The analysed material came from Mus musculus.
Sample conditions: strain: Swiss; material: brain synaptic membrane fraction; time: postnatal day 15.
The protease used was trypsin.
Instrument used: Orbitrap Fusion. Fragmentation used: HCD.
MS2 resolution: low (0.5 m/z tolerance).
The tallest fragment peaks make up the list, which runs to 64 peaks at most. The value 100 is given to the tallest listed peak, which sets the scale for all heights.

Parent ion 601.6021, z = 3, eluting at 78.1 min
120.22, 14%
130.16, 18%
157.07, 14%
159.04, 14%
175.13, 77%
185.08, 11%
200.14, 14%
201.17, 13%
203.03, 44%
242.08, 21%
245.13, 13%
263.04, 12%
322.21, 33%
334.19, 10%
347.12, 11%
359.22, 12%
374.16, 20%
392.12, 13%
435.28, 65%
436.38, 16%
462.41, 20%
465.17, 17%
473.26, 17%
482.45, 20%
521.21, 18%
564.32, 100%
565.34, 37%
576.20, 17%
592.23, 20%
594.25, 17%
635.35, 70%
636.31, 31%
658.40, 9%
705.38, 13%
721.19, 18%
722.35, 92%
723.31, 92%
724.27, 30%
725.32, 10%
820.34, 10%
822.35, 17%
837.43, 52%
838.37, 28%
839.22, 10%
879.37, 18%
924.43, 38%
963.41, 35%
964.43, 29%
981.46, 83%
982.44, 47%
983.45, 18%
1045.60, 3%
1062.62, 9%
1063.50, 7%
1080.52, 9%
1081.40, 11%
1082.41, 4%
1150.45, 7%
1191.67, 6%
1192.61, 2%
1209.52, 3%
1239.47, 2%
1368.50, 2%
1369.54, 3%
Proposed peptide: MAFDEEVGSDSAELFR - 0.99
PTMs: none; Elemental formula: C77H115N19O29S; Calculated mass: 1801.7829 Da; Mass error: +0.9 ppm; Matched intensity: 65%; Bond coverage: 13 of 15; Source protein: Myotubularin-related protein 5 (Sbf1, Q6ZPE2); Order not shown by the fragments: M1-A2, F3-D4
What each peak is: 120.22 -> imm F, 157.07 -> y1-18, 175.13 -> y1, 185.08 -> b2-18, 203.03 -> b2, 322.21 -> y2, 435.28 -> y3, 436.38 -> y3 isotope, 465.17 -> b4, 482.45 -> y9-18(2+), 564.32 -> y4, 565.34 -> y4 isotope, 594.25 -> b5, 635.35 -> y5, 636.31 -> y5 isotope, 705.38 -> y6-17, 722.35 -> y6, 820.34 -> y7-17, 822.35 -> b7, 837.43 -> y7, 838.37 -> y7 isotope, 879.37 -> b8, 924.43 -> y8, 981.46 -> y9, 982.44 -> y9 isotope, 1080.52 -> y10, 1081.40 -> b10, 1082.41 -> b10 isotope, 1150.45 -> b11-18, 1191.67 -> y11-18, 1192.61 -> y11-18 isotope, 1209.52 -> y11, 1239.47 -> b12, 1368.50 -> b13